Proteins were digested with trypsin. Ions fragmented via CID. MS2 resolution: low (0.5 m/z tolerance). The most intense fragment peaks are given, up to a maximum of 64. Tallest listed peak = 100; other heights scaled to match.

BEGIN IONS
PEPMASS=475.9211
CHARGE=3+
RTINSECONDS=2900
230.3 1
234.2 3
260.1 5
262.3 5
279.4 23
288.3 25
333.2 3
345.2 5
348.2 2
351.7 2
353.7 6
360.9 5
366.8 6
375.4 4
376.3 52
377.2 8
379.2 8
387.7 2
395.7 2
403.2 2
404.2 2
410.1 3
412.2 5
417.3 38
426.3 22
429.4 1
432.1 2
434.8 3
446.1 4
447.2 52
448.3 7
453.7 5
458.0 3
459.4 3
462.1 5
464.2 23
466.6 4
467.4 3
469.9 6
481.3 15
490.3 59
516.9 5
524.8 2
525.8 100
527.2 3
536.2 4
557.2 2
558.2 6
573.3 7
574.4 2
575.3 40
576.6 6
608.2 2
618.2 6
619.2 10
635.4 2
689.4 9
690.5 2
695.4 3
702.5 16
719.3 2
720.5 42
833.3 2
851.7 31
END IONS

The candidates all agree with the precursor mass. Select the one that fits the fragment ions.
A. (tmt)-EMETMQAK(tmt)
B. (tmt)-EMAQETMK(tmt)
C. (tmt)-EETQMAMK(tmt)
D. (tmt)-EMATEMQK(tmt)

Answer: A

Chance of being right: 99%
Matched peaks: 525.8 -> b7(2+), 490.3 -> b2 or b6(2+), 376.3 -> y1, 447.2 -> y2, 720.5 -> b4, 575.3 -> y3, 417.3 -> b5-H2O(2+), 288.3 -> y3(2+), 426.3 -> b5(2+), 702.5 -> b4-H2O, 481.3 -> b6-H2O(2+), 619.2 -> b3, 689.4 -> y4-NH3, 377.2 -> y1 iso1, 448.3 -> y2 iso1, 353.7 -> y4(2+), 690.5 -> y4-NH3 iso1